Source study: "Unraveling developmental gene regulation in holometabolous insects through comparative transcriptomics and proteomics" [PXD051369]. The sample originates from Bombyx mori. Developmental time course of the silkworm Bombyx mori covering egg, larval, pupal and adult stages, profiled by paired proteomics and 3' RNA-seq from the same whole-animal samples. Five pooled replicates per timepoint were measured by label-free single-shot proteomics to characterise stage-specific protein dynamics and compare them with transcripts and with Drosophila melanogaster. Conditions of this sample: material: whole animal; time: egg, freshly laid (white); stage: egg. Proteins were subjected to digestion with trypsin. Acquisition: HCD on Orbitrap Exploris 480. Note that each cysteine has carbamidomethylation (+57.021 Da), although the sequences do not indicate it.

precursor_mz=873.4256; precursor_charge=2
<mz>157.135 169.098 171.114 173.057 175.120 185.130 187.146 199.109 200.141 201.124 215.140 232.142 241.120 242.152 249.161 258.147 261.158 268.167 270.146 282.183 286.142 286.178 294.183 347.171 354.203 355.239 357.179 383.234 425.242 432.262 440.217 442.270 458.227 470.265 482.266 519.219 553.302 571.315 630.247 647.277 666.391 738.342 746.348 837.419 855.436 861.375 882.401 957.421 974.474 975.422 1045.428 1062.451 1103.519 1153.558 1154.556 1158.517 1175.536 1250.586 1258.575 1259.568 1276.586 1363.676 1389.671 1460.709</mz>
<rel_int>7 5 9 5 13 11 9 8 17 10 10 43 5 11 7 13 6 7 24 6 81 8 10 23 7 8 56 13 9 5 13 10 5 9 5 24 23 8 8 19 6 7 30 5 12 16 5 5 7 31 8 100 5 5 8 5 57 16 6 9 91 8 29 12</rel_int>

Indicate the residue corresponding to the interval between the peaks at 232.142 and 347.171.
Measured gap 115.029 versus residue mass 115.027: a match to aspartate (D).

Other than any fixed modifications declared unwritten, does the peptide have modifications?
No, none to report.

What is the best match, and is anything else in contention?
DGLALTLSNDVQGDDGR [99%]

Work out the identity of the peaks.
157.135: LA-CO internal; 171.114: GL internal; 173.057: b2+; 175.120: y1+; 185.130: LA internal; 187.146: LT-CO internal; 201.124: LS internal; 215.140: LT internal; 232.142: y2+; 242.152: GLA internal; 258.147: a3+; 268.167: ALT-H2O internal; 286.142: b3+; 286.178: ALT internal; 347.171: y3+; 355.239: GLAL internal; 357.179: b4+; 442.270: a5+; 470.265: b5+; 519.219: y5+; 553.302: b6-H2O+; 571.315: b6+; 630.247: y6-NH3+; 647.277: y6+; 666.391: b7-H2O+; 746.348: y7+; 861.375: y8+; 975.422: y9+; 1045.428: y10-NH3+; 1062.451: y10+; 1158.517: y11-NH3+; 1175.536: y11+; 1258.575: y12-H2O+; 1259.568: y12-NH3+; 1276.586: y12+; 1389.671: y13+; 1460.709: y14+

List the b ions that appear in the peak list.
b2, b3, b4, b5 and b6.

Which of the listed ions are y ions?
y1, y2, y3, y5, y6, y7, y8, y9, y10, y11, y12, y13 and y14.

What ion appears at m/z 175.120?
m/z 175.120 is due to y1+, that is, the last residue (R), charge 1+.